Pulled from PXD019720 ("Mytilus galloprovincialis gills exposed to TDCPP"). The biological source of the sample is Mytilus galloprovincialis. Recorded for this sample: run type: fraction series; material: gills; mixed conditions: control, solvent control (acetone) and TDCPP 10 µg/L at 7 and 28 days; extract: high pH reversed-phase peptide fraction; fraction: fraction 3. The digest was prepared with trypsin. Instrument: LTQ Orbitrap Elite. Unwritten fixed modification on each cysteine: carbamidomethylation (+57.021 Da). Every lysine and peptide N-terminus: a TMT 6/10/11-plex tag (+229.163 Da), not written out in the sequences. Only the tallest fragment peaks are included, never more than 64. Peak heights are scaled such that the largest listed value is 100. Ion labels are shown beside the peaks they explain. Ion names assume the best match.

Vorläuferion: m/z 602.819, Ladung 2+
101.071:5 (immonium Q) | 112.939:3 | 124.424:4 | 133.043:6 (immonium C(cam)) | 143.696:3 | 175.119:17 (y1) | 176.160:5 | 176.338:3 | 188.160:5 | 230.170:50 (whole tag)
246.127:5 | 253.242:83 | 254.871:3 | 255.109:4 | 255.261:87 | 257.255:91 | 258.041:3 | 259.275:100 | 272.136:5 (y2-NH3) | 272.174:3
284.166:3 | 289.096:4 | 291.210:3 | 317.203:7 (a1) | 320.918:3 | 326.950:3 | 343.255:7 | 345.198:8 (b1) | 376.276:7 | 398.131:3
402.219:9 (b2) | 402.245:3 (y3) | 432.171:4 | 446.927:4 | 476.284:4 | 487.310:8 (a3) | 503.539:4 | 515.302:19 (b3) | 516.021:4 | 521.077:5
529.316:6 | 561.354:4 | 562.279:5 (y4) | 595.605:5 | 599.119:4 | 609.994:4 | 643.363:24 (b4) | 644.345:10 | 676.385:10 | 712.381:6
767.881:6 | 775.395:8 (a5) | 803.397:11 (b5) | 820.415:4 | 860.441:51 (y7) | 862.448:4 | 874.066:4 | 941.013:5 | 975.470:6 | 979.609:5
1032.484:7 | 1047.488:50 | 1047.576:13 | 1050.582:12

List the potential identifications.
DGIQCINR
ID confidence: very high, 98%

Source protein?
Sulfatase N-terminal domain-containing protein (MGAL_10B068148, A0A8B6FY52), residues 649 to 656; number of other genes with the same peptide: 3.

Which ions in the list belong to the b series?
b1, b2, b3, b4 and b5.

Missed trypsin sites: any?
Missed sites: 0.

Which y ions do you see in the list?
y1, y3, y4 and y7.